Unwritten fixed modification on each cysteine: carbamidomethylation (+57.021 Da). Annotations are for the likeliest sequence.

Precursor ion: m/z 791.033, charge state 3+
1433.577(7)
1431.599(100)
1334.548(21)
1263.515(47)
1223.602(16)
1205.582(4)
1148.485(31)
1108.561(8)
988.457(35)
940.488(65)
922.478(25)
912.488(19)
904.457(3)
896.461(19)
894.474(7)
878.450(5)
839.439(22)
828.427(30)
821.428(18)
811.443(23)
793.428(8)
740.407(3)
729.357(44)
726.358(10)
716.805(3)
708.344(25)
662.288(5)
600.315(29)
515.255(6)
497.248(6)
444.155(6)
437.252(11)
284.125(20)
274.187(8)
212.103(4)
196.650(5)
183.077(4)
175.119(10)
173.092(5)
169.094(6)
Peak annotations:
175.12  y(1) +R
274.19  y(2) +V
437.25  y(3) +Y
600.32  y(4) +Y
729.36  y(5) +E
828.43  y(6) +V
988.46  y(7) +C
1148.49  y(8) +C
1263.52  y(9) +D
1334.55  y(10) +A
1431.60  y(11) +P
515.26  b(5)
726.36  b(7) +PN
839.44  b(8) +I
940.49  b(9) +T
1223.60  b(12) +PAD
183.08  b(2)-H2O
497.25  b(5)-H2O
708.34  b(7)-H2O
821.43  b(8)-H2O
922.48  b(9)-H2O
1205.58  b(12)-H2O
173.09  a(2)
811.44  a(8)
912.49  a(9)
212.10  internal PN
284.13  internal PAD
444.16  internal PADC
Interpretation: EAGTRPNITPADCCVEYYVR
Certainty: 99%
Lower-ranked matches: none
PTMs: only the fixed ones | Elemental formula: C100H155N29O34S2 | Calculated monoisotopic mass: 2370.0733 Da | Share of listed intensity explained: 89% | Bond coverage: 14 of 19 | Precursor neutral mass: 2370.077 Da | Order not fixed by the main ion series: E1-R5, P6-N7

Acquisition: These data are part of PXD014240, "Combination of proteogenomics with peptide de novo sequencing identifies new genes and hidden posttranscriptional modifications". This sample is of Sordaria macrospora origin. The sample: strain: R19027 (wild type); genotype: wild type; genome: PRJNA391581; material: mycelium; time: 7 days; medium: BMM liquid medium; method: trypsin digestion, pH 8. Digested with trypsin.